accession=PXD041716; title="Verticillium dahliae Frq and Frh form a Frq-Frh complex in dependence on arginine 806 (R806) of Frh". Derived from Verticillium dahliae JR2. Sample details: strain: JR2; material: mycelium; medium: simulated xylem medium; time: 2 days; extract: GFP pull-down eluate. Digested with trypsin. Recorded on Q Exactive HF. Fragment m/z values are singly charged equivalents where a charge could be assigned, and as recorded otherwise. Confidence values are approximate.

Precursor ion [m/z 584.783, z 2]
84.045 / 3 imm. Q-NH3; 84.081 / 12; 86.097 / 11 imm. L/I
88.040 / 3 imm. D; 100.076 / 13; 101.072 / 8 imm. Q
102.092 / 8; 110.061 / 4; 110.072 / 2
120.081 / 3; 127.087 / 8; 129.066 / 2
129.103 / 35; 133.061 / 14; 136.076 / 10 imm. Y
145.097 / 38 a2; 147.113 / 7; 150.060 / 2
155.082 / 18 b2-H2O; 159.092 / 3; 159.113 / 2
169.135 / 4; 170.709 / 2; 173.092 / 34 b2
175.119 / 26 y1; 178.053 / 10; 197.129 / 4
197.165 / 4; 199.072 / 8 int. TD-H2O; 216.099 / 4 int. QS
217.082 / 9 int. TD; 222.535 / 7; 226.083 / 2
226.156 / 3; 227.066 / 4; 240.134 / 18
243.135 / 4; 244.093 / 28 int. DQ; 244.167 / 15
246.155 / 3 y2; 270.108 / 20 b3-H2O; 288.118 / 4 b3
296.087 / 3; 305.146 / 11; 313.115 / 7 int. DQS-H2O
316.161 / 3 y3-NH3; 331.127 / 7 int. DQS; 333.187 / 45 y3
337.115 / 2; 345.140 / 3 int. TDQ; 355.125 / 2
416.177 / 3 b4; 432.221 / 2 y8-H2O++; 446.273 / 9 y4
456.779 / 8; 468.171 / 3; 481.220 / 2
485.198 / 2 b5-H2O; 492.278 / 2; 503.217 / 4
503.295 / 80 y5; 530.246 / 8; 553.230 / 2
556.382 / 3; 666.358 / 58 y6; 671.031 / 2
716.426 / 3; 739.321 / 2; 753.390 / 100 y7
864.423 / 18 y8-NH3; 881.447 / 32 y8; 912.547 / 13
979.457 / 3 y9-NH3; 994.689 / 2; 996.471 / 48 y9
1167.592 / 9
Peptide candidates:
  ATDQSYGISAR (0.99)
Matched intensity: 70%
Backbone bonds with an ion: 9 of 10
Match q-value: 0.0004
Protein match: RRM domain-containing protein (BJF96_g6630, A0A2J8E3J2)
Protein positions: 159-169
Stretches of unproven order: A1-T2